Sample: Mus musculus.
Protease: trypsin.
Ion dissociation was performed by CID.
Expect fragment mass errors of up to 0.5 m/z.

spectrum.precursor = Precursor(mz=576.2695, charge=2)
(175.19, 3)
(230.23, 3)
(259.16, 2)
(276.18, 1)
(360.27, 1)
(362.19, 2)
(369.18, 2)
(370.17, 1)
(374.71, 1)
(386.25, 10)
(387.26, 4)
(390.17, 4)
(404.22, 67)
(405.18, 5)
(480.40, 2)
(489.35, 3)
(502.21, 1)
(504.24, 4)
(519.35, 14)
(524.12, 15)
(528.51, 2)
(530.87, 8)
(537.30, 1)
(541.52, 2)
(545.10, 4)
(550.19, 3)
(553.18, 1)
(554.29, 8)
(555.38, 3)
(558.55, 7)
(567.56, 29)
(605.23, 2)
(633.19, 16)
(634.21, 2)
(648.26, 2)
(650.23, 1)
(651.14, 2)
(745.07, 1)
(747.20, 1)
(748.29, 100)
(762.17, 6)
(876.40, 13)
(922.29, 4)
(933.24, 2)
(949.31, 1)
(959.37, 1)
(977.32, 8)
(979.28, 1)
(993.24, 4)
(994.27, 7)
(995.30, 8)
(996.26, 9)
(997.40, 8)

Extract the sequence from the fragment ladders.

Neutral mass 1150.524 Da (precursor m/z 576.2695, 2+).

y fragments, read from the C-terminus, starting with one water and one proton (19.018):
y1 175.19: +156.17 = R
y2 276.18: +100.99 = T
y3 404.22: +128.04 = Q
y4 519.35: +115.13 = D
y6 762.17: +242.82 = a gap, perhaps D + Q, or E + N, or G + W, or R + S
The gap from the last y ion to the whole peptide (MH+) is 389.36, which corresponds to C(+57.02) with the terminal +229.16

b ladder (N-terminus first), start = proton (1.007):
b1 390.17: +389.16 = C(+57.02) with the terminal +229.16
b2 504.24: +114.07 = N
b3 633.19: +128.95 = E
b4 748.29: +115.10 = D
b5 876.40: +128.11 = Q
b6 977.32: +100.92 = T
Subtracting water and the last b ion from MH+: 156.20 = R

Spectrum assigned to (tmt)-C(cam)NEDQTR (calc. 1150.524 Da).

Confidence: 0.99
Ions assigned: {"y1": 175.19, "y2-NH3": 259.16, "y2": 276.18, "a1": 362.19, "y3-H2O": 386.25, "b1": 390.17, "y3": 404.22, "y3 13C": 405.18, "b2": 504.24, "y4": 519.35, "precursor-H2O^2": 567.56, "a3": 605.23, "b3": 633.19, "b3 13C": 634.21, "b4": 748.29, "y6": 762.17, "b5": 876.40, "b6": 977.32}